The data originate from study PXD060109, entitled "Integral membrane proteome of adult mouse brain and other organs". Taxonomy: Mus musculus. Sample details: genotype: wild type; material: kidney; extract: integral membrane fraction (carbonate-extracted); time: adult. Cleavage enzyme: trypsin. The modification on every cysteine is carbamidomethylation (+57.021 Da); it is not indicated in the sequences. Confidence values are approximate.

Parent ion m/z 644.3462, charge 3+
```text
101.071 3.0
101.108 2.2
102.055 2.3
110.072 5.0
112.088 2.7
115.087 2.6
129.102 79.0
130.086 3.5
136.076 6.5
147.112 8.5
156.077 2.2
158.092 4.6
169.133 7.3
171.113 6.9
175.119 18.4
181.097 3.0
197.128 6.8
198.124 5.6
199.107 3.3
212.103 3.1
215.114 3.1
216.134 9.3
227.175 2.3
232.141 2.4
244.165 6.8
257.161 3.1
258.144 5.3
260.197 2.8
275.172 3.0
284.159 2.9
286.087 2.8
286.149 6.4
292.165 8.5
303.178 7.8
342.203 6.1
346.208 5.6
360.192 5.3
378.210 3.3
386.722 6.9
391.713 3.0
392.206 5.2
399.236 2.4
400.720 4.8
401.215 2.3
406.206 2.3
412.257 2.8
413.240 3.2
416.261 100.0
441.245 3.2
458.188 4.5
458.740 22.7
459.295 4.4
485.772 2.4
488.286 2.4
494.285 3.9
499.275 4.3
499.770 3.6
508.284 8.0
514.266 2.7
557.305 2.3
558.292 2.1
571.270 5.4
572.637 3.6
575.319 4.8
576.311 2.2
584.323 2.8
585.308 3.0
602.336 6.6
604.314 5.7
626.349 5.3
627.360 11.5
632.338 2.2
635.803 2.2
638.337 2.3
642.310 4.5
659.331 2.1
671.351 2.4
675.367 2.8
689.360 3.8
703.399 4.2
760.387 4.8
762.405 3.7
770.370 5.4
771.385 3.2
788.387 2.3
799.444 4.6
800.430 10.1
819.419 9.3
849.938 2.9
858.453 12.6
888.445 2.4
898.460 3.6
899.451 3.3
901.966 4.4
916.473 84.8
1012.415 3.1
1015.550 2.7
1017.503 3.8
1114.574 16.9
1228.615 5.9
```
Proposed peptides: {"KSPVYKNPTPGSSELAQK": "99%"}
Theoretical neutral mass: 1930.0160 Da; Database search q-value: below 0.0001; Protein match: Arylacetamide deacetylase (Aadac, Q99PG0); Measured neutral mass: 1930.017 Da; Order taken from the database: P3-V4, P8-T9, S13-E14
Peak identities: y9 at 916.473 | y1-H2O at 129.102 | y9^2+ at 458.740 | y11 at 1114.574 | y16^2+ at 858.453 | b7-NH3 at 800.430 | b2 at 216.134 | y8 at 819.419 | y1 at 147.112 | internal YK at 292.165 | b9^2+ at 508.284 | internal PV-CO at 169.133 | internal PV at 197.128 | imm(Y) at 136.076 | y12 at 1228.615 | y3 at 346.208 | b2-H2O at 198.124 | internal PGSSEL at 571.270 | y2-NH3 at 258.144 | internal PVY at 360.192 | b5 at 575.319 | y14^2+ at 760.387 | b7-NH3^2+ at 400.720 | b7-H2O at 799.444 | internal PGSSE at 458.188 | y17^2+ at 901.966 | y4 at 459.295 | b9-H2O^2+ at 499.275 | y7 at 762.405 | y16^3+ at 572.637 | b9-NH3^2+ at 499.770 | y9-H2O at 898.460 | y1-NH3 at 130.086 | b2-NH3 at 199.107 | y9-NH3 at 899.451 | internal KNPT at 441.245 | y2-H2O at 257.161 | internal NP at 212.103 | y2 at 275.172 | imm(Q) at 101.071 | internal SPV at 284.159 | y16-NH3^2+ at 849.938 | b4 at 412.257 | y6 at 675.367 | b9 at 1015.550 | internal PVYK at 488.286 | internal YKN at 406.206 | imm(E) at 102.055 | prec-H2O^3+ at 638.337 | b5-H2O at 557.305 | b11-H2O^2+ at 576.311 | a1 at 101.108 | b5-NH3 at 558.292